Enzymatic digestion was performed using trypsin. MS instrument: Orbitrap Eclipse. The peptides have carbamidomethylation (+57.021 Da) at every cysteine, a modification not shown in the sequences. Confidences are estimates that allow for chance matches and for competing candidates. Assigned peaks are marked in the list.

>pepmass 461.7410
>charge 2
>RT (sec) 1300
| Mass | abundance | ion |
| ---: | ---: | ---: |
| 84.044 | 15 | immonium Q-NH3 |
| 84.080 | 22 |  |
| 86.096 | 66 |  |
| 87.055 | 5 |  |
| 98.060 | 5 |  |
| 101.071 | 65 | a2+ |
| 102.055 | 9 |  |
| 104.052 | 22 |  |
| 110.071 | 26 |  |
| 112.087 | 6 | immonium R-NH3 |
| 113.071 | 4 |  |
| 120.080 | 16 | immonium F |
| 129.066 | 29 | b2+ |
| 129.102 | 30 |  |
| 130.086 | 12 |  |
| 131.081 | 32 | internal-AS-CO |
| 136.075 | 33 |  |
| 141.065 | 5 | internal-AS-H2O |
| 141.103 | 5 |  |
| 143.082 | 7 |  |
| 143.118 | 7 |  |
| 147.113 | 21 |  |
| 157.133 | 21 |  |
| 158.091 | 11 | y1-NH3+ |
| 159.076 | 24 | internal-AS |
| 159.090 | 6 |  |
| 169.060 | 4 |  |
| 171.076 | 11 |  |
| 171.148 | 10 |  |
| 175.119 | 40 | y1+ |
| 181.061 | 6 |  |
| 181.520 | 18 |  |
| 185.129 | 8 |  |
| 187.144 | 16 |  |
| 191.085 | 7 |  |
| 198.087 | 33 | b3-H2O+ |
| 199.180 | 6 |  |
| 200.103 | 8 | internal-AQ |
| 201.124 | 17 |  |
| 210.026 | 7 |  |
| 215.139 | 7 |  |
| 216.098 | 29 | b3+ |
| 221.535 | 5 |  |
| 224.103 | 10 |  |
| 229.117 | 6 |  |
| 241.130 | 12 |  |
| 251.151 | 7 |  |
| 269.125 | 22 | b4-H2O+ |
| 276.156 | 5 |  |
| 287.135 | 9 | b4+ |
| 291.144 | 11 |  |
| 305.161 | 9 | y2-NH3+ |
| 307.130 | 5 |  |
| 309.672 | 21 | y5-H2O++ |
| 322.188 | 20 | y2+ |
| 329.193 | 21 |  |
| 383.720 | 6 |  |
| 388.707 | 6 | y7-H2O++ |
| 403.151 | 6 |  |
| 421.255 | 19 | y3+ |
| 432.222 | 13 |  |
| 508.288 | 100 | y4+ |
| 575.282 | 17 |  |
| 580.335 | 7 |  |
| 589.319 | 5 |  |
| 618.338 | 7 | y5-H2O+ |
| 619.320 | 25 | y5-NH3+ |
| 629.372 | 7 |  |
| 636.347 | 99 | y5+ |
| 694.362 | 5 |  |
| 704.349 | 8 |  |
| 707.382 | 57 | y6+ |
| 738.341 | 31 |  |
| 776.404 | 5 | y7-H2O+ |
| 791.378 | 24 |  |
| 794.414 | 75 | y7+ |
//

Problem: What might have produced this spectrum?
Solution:
#1 GASAQSVFR, 99%

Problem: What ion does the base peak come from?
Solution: Assignment for m/z 508.288: y4+, i.e. the last 4 residues (SVFR), charge 1+.